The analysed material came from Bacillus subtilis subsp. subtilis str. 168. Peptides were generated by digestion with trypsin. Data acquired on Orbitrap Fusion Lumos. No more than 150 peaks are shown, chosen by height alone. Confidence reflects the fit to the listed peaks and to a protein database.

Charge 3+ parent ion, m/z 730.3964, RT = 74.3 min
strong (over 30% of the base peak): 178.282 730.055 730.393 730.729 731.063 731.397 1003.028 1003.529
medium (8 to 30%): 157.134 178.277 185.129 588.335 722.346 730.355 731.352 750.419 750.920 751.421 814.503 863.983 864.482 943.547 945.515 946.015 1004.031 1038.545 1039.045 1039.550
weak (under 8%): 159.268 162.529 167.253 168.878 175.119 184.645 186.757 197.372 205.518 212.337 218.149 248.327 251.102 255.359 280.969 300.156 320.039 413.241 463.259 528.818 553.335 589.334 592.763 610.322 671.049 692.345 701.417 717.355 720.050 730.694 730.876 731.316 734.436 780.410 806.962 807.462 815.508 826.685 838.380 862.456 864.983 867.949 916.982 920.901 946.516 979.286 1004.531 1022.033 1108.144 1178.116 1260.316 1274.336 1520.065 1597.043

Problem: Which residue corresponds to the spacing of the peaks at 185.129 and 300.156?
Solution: gap=115.027; residue=aspartate (D); residue mass=115.027

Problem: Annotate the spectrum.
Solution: 730.393 is precursor³⁺, 730.729 is precursor³⁺ M+1, 731.063 is precursor³⁺ M+2, 1003.028 is y18²⁺, 1003.529 is y18²⁺ M+1, 731.397 is precursor³⁺ M+3, 1038.545 is y19²⁺, 1004.031 is y18²⁺ M+2, 750.419 is y14²⁺, 1039.045 is y19²⁺ M+1, 1039.550 is y19²⁺ M+2, 945.515 is y17²⁺, 751.421 is y14²⁺ M+2, 750.920 is y14²⁺ M+1, 588.335 is y6, 185.129 is b2, 946.015 is y17²⁺ M+1, 864.482 is y16²⁺ M+1, 863.983 is y16²⁺, 814.503 is y8, 943.547 is y9, 157.134 is a2, 300.156 is b3, 806.962 is y15²⁺, 701.417 is y7, 807.462 is y15²⁺ M+1, 864.983 is y16²⁺ M+2, 1004.531 is y18²⁺ M+3, 946.516 is y17²⁺ M+2, 589.334 is y6 M+1, 815.508 is y8 M+1, 218.149 is y2, 1022.033 is b19²⁺, 413.241 is int. LIAD, 528.818 is y10²⁺

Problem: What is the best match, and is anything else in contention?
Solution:
  LADYNIGEEKLELIADIAAK (0.99)